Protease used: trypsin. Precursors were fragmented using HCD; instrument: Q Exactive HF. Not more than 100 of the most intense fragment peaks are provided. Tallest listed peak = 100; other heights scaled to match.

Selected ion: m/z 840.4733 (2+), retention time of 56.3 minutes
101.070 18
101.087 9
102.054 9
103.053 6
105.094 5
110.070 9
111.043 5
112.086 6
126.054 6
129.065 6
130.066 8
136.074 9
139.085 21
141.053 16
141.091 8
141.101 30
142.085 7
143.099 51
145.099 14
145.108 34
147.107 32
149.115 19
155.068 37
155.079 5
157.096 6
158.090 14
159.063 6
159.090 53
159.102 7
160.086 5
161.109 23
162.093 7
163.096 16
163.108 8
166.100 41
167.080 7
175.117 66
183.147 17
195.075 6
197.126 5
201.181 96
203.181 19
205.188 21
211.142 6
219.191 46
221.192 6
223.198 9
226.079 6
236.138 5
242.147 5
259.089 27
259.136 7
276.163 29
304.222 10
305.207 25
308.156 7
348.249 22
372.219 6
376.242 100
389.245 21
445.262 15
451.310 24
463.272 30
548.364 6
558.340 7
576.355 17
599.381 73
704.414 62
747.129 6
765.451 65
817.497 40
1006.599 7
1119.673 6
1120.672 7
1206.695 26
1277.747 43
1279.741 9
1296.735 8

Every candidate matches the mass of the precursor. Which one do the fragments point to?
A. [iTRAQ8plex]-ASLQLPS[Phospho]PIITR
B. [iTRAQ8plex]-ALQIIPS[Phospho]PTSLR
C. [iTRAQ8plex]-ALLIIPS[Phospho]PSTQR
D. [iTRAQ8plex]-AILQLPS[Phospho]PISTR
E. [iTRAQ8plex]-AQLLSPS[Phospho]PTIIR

A, namely [iTRAQ8plex]-ASLQLPS[Phospho]PIITR. The b and y ions that match come to 8 for A, 2 for B, 2 for C, 3 for D and 4 for E.

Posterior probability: 99%
Annotated peaks: 376.24 is b1 | 599.38 is y5 | 175.12 is y1 | 765.45 is y7-H3PO4 | 704.41 is b4 | 817.50 is b5 | 463.27 is b2 | 276.16 is y2 | 1206.70 is y11-H3PO4 | 305.21 is cleaved tag | 348.25 is a1 | 389.25 is y3 | 101.07 is Imm-Q | 576.36 is b3 | 445.26 is b2-H2O | 158.09 is y1-NH3 | 558.34 is b3-H2O | 259.14 is y2-NH3 | 1006.60 is y9-H3PO4 | 1120.67 is y10-H3PO4 isotope | 372.22 is y3-NH3 | 548.36 is a3 | 1119.67 is y10-H3PO4 | 112.09 is Imm-R-NH3